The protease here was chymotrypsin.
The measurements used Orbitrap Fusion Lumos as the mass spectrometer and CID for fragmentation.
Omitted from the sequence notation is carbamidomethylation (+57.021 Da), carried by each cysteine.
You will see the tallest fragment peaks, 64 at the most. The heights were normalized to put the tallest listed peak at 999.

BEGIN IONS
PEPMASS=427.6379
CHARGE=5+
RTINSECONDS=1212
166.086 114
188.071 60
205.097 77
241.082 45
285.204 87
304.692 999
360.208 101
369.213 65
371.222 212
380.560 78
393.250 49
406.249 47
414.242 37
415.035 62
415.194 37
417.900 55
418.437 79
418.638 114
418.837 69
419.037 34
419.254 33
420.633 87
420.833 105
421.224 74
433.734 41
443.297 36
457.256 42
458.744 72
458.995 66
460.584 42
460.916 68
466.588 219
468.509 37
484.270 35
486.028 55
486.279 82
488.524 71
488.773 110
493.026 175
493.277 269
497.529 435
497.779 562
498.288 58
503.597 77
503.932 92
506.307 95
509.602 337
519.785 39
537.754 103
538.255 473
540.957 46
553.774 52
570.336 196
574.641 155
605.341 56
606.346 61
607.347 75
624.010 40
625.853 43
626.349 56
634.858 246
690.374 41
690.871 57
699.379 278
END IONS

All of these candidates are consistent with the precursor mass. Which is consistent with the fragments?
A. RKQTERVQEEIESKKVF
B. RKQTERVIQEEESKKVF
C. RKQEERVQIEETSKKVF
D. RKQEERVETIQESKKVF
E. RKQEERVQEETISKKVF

Answer: B

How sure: almost certain
Marked peaks:
- 166.086: y1
- 285.204: b2
- 304.692: y5++
- 360.208: y6-H2O++
- 369.213: y6++
- 380.560: b9+++
- 393.250: y3
- 433.734: y7++
- 443.297: internal SKKV
- 466.588: b11+++
- 506.307: b8++
- 509.602: b12+++
- 540.957: y13+++
- 553.774: y9-NH3++
- 570.336: b9++
- 574.641: y14+++
- 624.010: b15+++
- 625.853: b10-H2O++
- 626.349: b10-NH3++
- 634.858: b10++
- 690.374: b11-H2O++
- 690.871: b11-NH3++
- 699.379: b11++